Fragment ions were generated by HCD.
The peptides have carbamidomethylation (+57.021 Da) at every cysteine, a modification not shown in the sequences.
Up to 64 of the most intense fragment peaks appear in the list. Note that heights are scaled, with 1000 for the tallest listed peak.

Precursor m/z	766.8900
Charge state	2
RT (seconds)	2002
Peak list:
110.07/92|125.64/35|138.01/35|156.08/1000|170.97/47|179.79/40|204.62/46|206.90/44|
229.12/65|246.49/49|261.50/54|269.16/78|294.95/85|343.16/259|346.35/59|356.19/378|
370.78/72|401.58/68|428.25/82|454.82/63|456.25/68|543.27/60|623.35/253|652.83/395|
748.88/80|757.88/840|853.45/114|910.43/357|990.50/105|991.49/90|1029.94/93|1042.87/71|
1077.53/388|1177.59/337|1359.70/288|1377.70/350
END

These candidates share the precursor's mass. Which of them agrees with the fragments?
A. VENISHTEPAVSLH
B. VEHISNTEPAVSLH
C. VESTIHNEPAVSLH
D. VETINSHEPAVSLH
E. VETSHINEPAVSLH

A, that is, VENISHTEPAVSLH.

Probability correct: 99%
Peak labels: 110.07 = imm. H, 156.08 = y1+, 229.12 = b2+, 269.16 = y2+, 343.16 = b3+, 356.19 = y3+, 456.25 = b4+, 543.27 = b5+, 623.35 = y6+, 652.83 = y12++, 757.88 = parent-H2O++, 853.45 = y8+, 910.43 = b8+, 990.50 = y9+, 1077.53 = y10+, 1177.59 = b11+, 1359.70 = b13-H2O+, 1377.70 = b13+